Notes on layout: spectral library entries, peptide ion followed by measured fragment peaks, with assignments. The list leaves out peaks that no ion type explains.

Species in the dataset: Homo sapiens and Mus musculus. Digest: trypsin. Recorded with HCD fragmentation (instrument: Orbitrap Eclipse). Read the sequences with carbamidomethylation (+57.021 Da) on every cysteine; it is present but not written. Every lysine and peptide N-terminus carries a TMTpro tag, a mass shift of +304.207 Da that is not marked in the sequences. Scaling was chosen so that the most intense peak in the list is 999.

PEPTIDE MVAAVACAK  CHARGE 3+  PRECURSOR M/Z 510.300
143.118   27 internal VA-CO
171.113   17 internal VA
204.080   90 internal AC-CO
226.164   12 y1(2+)
232.075   51 internal AC
305.215   110 intact tag
341.698   22 y3(2+)
408.260   54 a1
436.255   211 b1
451.320   441 y1
507.330   33 a2
522.357   385 y2
535.324   342 b2
578.365   30 a3
606.361   749 b3
649.403   76 a4
677.397   999 b4
682.387   170 y3
748.471   21 a5
753.424   105 y4
776.466   147 b5
847.502   53 b6
Est. probability: 99%

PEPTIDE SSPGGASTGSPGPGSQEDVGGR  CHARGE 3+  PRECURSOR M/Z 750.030
155.082   259 internal PG
158.092   70 y1-NH3
175.119   222 y1
212.103   96 internal PGG
224.103   123 internal SPG-H2O
242.114   97 internal SPG
272.135   74 y3-NH3
289.162   271 y3
370.173   89 internal PGSQ
388.231   784 y4
392.247   315 b1
451.284   88 a2
461.269   200 b2-H2O
479.279   663 b2
492.231   69 y10-H2O(2+)
501.236   364 y10(2+)
503.258   234 y5
529.747   114 y11(2+)
578.273   192 y12(2+)
614.242   118 internal PGSQED
632.300   208 y6
633.353   219 b4
690.374   822 b5
733.417   215 a6
743.332   71 y7-NH3
760.358   154 y7
761.411   602 b6
830.433   187 b7-H2O
847.390   278 y8
848.443   220 b7
904.411   434 y9
921.490   356 a8
949.490   70 b8
1001.464   517 y10
1006.513   90 b9
1058.486   529 y11
1065.546   277 a10
1075.533   79 b10-H2O
1093.544   117 b10
1138.522   84 y12-NH3
1155.538   999 y12
1299.592   130 y14
Est. probability: 99%

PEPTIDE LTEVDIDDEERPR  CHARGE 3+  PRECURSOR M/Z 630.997
175.119   554 y1
214.640   310 y3(2+)
231.098   268 internal TE
254.161   144 y2-H2O
255.145   226 y2-NH3
272.172   819 y2
279.161   446 y4(2+)
305.215   221 intact tag
334.677   186 y5-H2O(2+)
343.683   675 y5(2+)
390.304   198 a1
401.196   789 y6(2+)
411.247   174 y3-NH3
418.299   510 b1
428.273   216 y3
458.710   181 y7(2+)
501.336   224 b2-H2O
515.252   923 y8(2+)
519.346   373 b2
540.289   217 y4-NH3
557.316   197 y4
620.394   149 a3
622.299   206 y10(2+)
648.389   999 b3
669.332   332 y5-NH3
686.358   452 y5
737.344   208 y12(2+)
747.458   154 b4
784.358   449 y6-NH3
801.384   426 y6
862.483   880 b5
899.385   591 y7-NH3
916.411   211 y7
1011.486   116 y8-H2O
1012.469   235 y8-NH3
1029.495   260 y8
1127.496   378 y9-NH3
1144.522   178 y9
1226.564   166 y10-NH3
1456.654   249 y12-NH3
1473.680   143 y12
Est. probability: 99%